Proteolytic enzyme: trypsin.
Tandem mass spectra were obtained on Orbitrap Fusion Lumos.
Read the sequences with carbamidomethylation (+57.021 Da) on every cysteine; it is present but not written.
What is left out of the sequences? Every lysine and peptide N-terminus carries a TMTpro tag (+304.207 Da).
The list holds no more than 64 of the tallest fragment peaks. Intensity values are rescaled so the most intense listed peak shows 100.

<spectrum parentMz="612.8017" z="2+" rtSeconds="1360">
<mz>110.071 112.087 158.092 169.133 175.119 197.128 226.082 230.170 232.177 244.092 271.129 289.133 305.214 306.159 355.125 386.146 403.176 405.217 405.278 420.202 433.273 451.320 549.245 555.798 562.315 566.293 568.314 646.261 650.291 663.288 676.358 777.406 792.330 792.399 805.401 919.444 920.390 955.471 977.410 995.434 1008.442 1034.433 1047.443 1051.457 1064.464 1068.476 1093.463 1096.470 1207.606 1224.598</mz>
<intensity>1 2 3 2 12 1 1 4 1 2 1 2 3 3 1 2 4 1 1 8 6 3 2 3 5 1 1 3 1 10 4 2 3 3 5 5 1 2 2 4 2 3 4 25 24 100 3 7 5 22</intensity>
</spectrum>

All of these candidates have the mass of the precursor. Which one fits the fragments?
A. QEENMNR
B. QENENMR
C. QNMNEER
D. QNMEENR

Answer: B

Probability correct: 99%
Peak assignments: 1224.60 -> p, 175.12 -> y1, 663.29 -> y5, 420.20 -> y3, 433.27 -> b1, 919.44 -> b5, 805.40 -> b4, 562.32 -> b2, 403.18 -> y3-NH3, 676.36 -> b3, 646.26 -> y5-NH3, 158.09 -> y1-NH3, 305.21 -> cleaved tag, 792.33 -> y6, 306.16 -> y2, 289.13 -> y2-NH3, 549.25 -> y4, 777.41 -> a4, 112.09 -> imm R-NH3, 405.28 -> a1